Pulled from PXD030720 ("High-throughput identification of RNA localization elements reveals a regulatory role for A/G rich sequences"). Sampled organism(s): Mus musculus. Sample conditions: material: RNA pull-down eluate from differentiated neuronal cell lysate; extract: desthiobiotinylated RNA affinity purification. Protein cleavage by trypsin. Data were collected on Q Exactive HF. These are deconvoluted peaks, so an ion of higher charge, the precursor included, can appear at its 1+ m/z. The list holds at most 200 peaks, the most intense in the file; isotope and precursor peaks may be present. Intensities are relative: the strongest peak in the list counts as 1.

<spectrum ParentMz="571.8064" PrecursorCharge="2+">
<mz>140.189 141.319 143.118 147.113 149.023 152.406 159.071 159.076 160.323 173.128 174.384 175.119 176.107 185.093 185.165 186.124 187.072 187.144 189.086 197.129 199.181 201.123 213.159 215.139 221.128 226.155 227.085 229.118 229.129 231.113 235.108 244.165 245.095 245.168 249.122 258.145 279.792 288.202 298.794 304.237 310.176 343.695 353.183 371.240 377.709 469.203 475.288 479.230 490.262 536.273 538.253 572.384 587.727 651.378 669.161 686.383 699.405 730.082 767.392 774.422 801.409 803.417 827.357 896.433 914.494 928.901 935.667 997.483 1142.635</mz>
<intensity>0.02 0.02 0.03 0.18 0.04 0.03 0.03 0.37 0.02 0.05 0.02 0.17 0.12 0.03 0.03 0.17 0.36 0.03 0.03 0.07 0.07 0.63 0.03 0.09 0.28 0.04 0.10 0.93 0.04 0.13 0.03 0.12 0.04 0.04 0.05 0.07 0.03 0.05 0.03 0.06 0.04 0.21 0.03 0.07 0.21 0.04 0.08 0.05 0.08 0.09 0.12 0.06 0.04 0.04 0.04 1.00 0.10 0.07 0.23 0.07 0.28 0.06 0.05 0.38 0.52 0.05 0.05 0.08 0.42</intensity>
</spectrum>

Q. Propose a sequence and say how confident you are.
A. {"VEIDPVTNQK": 0.99}

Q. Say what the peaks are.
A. 147.11 is y1 | 490.26 is y4 | 686.38 is y6 | 343.70 is y6^2 | 801.41 is y7 | 914.49 is y8 | 229.12 is b2 | 258.15 is y2-17 | 536.27 is b5-18 | 201.12 is a2 | 197.13 is int(PV)

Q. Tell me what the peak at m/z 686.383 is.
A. Peak at m/z 686.383, assigned y6: the last 6 residues (PVTNQK), charge 1+.